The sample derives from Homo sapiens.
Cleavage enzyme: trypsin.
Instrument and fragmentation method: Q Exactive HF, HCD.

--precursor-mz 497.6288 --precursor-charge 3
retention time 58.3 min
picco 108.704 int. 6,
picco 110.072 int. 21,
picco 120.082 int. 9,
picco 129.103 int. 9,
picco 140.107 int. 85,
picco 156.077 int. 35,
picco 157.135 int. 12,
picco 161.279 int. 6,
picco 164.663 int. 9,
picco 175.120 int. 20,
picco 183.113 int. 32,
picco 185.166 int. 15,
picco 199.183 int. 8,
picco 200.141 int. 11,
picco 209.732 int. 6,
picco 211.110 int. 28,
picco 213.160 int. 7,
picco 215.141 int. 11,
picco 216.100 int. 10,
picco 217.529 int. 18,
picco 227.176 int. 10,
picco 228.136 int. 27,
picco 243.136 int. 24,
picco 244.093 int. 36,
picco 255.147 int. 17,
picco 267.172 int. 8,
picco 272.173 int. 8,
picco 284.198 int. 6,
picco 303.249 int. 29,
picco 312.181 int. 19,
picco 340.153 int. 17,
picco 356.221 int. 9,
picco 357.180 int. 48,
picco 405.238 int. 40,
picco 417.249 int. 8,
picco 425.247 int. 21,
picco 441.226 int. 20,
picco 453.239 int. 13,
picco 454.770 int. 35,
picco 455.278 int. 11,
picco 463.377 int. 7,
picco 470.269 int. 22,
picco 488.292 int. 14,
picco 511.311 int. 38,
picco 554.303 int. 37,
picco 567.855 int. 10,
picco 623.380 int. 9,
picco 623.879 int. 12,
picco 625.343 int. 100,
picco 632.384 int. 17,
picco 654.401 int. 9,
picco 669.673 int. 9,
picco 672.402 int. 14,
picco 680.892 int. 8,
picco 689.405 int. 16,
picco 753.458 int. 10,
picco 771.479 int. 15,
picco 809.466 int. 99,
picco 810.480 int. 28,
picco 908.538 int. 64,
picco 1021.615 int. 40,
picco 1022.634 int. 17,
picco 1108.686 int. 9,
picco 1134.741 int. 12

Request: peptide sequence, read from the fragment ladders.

The precursor at m/z 497.6288, charge 3+, has a neutral mass of 1489.865 Da.

y series, C-terminal residue first, counted from water plus a proton (19.018):
y1 156.077: +137.059 = H
y2 312.181: +156.104 = R
y3 441.226: +129.045 = E
y4 554.303: +113.077 = L/I
y5 625.343: +71.040 = A
y ion 809.466: +184.123 = tentatively A + L/I, order unknown
y ion 908.538: +99.072 = V
y ion 1021.615: +113.077 = L/I
Beyond the last y ion, up to the whole peptide (MH+): 469.26 = an open gap

Stepping through the b ions from the N-terminus, beginning from a proton (1.007):
b2 228.136: +227.129 = tentatively A + R, or L/I + N, or Q + V, order unknown
b3 357.180: +129.044 = E
b4 470.269: +113.089 = L/I

What the steps support is [227.129 Da]ELLV[184.123 Da]ALERH; they leave the rest open. Read L as L or I.

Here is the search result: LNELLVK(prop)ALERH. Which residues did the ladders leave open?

LN accounts for the 227.129 gap (calc. 227.127).
K(prop) accounts for the 184.123 gap (calc. 184.121).
Its calculated mass is 1489.862 Da, and the precursor gives 1489.865.

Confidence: probable, 90%
Assignments: imm(H) 110.072, y1 156.077, internal LV-28 185.166, internal LL-28 199.183, a2 200.141, b2-17 211.110, internal LV 213.160, internal EL-28 215.141, internal NE-28 216.100, internal LL 227.176, b2 228.136, internal EL 243.136, internal NE 244.093, internal VK(prop) 284.198, y2 312.181, b3-17 340.153, internal ELL 356.221, b3 357.180, y6^2+ 405.238, y3 441.226, b4-17 453.239, y7^2+ 454.770, b4 470.269, y8^2+ 511.311, y4 554.303, y9^2+ 567.855, y10-18^2+ 623.380, y10-18^2+ iso1 623.879, y5 625.343, y10^2+ 632.384, y11-17^2+ 680.892, y11^2+ 689.405, y6 809.466, y7 908.538, y8 1021.615